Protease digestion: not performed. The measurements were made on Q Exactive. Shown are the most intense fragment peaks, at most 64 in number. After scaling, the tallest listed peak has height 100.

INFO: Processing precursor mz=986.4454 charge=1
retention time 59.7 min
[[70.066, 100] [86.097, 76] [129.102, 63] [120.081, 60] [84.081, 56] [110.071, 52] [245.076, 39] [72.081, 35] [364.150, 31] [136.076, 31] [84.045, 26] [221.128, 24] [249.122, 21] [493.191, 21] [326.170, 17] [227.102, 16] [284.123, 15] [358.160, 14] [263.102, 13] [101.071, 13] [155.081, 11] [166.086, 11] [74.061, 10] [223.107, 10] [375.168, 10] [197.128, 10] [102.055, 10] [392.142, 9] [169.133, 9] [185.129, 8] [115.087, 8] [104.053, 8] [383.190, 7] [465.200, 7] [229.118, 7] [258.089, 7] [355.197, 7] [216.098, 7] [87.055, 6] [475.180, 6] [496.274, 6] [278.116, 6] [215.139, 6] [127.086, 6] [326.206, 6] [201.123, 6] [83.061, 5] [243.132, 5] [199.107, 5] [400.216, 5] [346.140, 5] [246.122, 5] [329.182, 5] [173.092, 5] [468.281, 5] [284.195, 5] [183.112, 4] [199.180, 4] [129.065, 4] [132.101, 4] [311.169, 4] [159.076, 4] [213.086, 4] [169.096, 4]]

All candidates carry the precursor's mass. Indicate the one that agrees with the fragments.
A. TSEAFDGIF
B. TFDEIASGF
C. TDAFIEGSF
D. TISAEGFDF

B, TFDEIASGF.

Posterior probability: 0.98
Assignments:
immonium L/I	86.10
immonium F	120.08
b3	364.15
immonium E-H2O	84.05
a2	221.13
b2	249.12
b4	493.19
internal DEI	358.16
y1	166.09
a1	74.06
y2	223.11
immonium E	102.06
internal FDE	392.14
a4	465.20
internal ASG	216.10
b4-H2O	475.18
internal IASG	329.18